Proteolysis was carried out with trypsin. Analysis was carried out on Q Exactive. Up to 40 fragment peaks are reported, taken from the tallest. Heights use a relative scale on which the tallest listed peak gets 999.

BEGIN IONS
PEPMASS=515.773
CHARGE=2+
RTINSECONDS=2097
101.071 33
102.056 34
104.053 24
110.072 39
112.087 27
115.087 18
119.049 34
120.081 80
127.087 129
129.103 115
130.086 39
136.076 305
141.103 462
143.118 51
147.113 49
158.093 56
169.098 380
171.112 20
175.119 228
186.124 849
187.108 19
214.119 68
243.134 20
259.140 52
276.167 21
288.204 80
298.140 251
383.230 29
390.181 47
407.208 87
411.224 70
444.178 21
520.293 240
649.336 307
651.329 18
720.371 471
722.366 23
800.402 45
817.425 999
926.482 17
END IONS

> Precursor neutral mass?
1029.531 Da, found by subtracting 1.00728 from the m/z and multiplying the difference by 2.

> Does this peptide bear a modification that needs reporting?
No reportable modification.

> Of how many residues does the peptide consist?
Peptide length = 9 residues.

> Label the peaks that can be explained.
* 102.056 = imm(E)
* 104.053 = imm(M)
* 112.087 = imm(R-NH3)
* 141.103 = internal PA-CO
* 158.093 = y1-NH3
* 169.098 = internal PA
* 175.119 = y1
* 186.124 = a2
* 214.119 = b2
* 243.134 = internal EI
* 259.140 = y2-NH3
* 276.167 = y2
* 298.140 = internal PAE
* 390.181 = y3-NH3
* 407.208 = y3
* 411.224 = internal PAEI
* 520.293 = y4
* 649.336 = y5
* 720.371 = y6
* 800.402 = y7-NH3
* 817.425 = y7

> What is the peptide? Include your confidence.
* NVPAEIMTR | very high, 99%

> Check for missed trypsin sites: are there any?
No missed sites.

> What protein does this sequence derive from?
Aminotransferase class V domain-containing protein (HMPREF9195_01932, A0AA87NRW9, Treponema medium), residues 319 to 327.

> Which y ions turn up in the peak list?
y1, y2, y3, y4, y5, y6 and y7.